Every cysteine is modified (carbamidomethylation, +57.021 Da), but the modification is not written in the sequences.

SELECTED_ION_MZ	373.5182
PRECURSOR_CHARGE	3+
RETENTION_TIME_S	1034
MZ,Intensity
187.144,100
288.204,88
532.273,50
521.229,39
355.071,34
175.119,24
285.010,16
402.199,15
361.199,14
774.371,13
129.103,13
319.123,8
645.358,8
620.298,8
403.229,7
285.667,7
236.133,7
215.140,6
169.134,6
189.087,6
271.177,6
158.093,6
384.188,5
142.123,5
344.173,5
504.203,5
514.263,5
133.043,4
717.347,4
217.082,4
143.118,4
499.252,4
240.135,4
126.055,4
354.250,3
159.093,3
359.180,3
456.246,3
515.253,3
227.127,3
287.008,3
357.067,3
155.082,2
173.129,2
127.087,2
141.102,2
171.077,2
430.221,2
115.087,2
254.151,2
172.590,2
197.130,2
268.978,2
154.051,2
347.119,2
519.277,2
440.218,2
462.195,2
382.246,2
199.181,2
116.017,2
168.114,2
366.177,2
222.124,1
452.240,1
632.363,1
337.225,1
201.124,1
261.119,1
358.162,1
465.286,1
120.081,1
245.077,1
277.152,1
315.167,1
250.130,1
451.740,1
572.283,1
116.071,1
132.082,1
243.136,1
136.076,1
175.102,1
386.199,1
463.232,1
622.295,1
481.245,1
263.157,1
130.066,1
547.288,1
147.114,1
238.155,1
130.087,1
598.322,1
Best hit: SEKGPVCWR
Certainty: secure
Alternatives: n/a
Modified residues: only the fixed ones
Precursor error: -1.0 ppm
Bonds covered: 7 of 8
Species: Homo sapiens
Neutral mass: 1117.533 Da
Assigned peaks: y1 (175.119), y2 (361.199), y3 (521.229), y3^2+ (261.119), y4 (620.298), y5 (717.347), y5^2+ (359.180), y6 (774.371), y7^2+ (451.740), b2 (217.082), b4 (402.199), b5 (499.252), b5^2+ (250.130), b6 (598.322), y1-NH3 (158.093), y2-NH3 (344.173), y2-NH3^2+ (172.590), y3-NH3 (504.203), b4-H2O (384.188), b5-H2O (481.245), a2 (189.087), internal-GPV (254.151), internal-EKG (315.167), internal-KGPV (382.246), immonium C(cam) (133.043), immonium W (159.093)

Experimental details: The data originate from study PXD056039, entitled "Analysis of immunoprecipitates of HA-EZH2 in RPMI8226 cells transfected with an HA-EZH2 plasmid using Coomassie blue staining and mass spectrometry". The sample originates from Homo sapiens. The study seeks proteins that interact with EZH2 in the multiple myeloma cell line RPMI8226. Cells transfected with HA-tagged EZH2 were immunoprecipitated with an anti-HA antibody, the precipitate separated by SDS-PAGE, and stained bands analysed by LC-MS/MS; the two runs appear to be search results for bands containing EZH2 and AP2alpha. The sample: strain: RPMI8226; material: myeloma cell line immunoprecipitate; genotype: transfected with HA-EZH2 plasmid; treatment: anti-HA immunoprecipitation (bait HA-EZH2); extract: anti-HA immunoprecipitate, SDS-PAGE gel band, trypsin digest. Protein digestion was performed with trypsin. Recorded with HCD fragmentation (instrument: LTQ Orbitrap).